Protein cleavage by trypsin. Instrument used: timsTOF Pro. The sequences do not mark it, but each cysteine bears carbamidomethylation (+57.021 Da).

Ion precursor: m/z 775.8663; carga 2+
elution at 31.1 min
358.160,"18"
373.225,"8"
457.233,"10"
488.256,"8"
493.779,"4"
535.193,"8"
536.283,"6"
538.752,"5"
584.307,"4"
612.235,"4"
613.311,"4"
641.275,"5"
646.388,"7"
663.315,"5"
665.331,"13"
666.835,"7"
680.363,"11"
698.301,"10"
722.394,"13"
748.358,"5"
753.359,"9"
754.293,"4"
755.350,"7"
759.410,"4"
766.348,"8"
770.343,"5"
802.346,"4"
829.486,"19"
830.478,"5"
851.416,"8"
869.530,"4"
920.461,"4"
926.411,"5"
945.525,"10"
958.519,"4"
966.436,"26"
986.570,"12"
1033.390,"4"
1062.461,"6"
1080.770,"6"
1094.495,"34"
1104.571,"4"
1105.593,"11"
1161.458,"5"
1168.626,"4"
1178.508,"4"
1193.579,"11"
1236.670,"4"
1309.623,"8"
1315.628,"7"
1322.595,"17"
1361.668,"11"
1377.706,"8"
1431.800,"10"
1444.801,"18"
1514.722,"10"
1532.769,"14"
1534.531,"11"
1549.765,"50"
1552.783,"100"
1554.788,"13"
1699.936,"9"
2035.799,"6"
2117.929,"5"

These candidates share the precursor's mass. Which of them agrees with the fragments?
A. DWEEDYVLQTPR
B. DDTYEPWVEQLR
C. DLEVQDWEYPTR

Answer C: DLEVQDWEYPTR. Matching the b and y ions to the spectrum gives 2 for A, 0 for B and 11 for C.

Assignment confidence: almost certain
Annotated peaks: 358.160 -> b3, 373.225 -> y3, 457.233 -> b4, 536.283 -> y4, 538.752 -> y8-H2O++, 665.331 -> y5, 851.416 -> y6, 966.436 -> y7, 1094.495 -> y8, 1161.458 -> b9-NH3, 1178.508 -> b9, 1193.579 -> y9, 1322.595 -> y10